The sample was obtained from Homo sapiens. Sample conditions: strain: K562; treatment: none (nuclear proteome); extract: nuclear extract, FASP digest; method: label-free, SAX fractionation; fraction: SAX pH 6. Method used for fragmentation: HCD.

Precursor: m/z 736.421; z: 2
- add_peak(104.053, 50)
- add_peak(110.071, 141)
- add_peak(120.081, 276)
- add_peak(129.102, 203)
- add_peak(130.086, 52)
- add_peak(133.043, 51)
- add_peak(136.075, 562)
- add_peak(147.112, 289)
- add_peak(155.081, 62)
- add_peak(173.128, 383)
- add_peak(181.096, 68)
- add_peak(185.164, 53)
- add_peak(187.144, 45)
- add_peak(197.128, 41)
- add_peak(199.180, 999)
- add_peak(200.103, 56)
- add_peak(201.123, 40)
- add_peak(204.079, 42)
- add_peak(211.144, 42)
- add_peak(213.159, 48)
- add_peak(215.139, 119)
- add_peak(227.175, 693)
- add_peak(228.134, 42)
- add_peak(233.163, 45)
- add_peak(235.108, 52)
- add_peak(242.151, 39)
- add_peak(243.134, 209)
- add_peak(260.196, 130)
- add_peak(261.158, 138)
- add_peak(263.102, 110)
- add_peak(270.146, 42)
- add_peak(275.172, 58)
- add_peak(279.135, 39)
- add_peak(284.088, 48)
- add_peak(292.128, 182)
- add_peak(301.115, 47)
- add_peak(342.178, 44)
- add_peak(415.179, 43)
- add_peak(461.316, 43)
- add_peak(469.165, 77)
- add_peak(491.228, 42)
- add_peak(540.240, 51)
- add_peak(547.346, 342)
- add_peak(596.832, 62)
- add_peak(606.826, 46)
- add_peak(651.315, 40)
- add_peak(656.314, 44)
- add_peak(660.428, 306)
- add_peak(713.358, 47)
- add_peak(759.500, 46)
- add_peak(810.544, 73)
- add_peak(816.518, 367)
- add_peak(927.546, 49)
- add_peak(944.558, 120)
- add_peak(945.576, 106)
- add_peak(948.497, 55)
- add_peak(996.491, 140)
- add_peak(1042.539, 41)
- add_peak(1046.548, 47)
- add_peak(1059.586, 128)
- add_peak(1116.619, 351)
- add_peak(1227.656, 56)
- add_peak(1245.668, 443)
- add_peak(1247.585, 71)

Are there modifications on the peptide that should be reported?
Nope.

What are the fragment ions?
147.11  y1 +K
260.20  y2 +L
547.35  y5 +SSL
660.43  y6 +I
759.50  y7 +V
816.52  y8 +G
1059.59  y10 +DQ
1116.62  y11 +G
1245.67  y12 +E
227.18  b2 +IL
656.31  b6
713.36  b7 +G
129.10  y1-H2O
130.09  y1-NH3
927.55  y9-NH3
1227.66  y12-H2O
199.18  a2
173.13  int. IS-CO
185.16  int. VI-CO
201.12  int. IS
213.16  int. VI
215.14  int. LE-CO
243.13  int. LE
301.12  int. GDQ
415.18  int. LEGD

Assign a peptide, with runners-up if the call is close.
ILEGDQGVISSLLK (confident)